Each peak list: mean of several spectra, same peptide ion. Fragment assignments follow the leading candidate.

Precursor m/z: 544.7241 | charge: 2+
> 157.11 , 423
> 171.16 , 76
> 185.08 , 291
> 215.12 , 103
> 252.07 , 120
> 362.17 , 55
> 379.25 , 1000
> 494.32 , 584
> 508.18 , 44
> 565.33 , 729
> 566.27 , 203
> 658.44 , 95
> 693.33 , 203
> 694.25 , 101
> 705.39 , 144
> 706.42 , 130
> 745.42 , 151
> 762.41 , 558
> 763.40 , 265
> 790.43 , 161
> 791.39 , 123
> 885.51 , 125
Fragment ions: 379.25 (y3 +FGR) | 494.32 (y4 +D) | 565.33 (y5 +A) | 693.33 (y6 +Q) | 157.11 (y1-H2O) | 215.12 (y2-NH3) | 362.17 (y3-NH3) | 762.41 (y7-H3PO4) | 566.27 (y5 iso1) | 694.25 (y6 iso1) | 763.40 (y7-H3PO4 iso1)
Proposed peptide: DLS(+79.97)QADFGR
Est. probability: 0.99
Formula: C42H66N13O19P
Monoisotopic mass: 1087.4336 Da
Explained intensity: 74%
Bonds covered: 4 of 8

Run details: The analysed material came from Zea mays. MS/MS fragmentation: HCD. Expect fragment mass errors of up to 0.5 m/z.